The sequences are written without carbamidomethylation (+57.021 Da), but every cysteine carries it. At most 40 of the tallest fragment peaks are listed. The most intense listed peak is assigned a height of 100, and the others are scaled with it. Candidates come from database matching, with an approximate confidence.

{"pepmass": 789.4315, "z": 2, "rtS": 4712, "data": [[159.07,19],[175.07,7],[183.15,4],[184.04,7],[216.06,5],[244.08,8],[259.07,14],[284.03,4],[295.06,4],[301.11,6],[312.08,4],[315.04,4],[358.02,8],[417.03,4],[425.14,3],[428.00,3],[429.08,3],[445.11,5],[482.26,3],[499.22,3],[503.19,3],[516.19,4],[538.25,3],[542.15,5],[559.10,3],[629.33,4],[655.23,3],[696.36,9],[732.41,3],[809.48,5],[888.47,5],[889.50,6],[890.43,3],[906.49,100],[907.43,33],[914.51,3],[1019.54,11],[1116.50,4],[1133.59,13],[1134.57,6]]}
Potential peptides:
#1 (carb)-SAGWNIPIGTLLHR, 40%
#2 (carb)-SAGWNIPIGTLIHR, 40%
I/L variants: identical fragment masses.
Assignments, taking the likeliest candidate: imm. W 159.07 | y1 175.07 | b2-H2O 184.04 | b3 259.07 | y2-NH3 295.06 | y2 312.08 | y3 425.14 | b4 445.11 | y4 538.25 | b5-NH3 542.15 | b5 559.10 | b6-NH3 655.23 | y6 696.36 | y7 809.48 | y8-H2O 888.47 | y8-NH3 889.50 | y8-NH3 M+1 890.43 | y8 906.49 | y8 M+1 907.43 | y9 1019.54 | y10-NH3 1116.50 | y10 1133.59 | y10 M+1 1134.57

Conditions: The proteins underwent trypsin digestion. The peptide ions were fragmented by HCD. Fragments were measured at unit resolution, so match them within 0.5 m/z.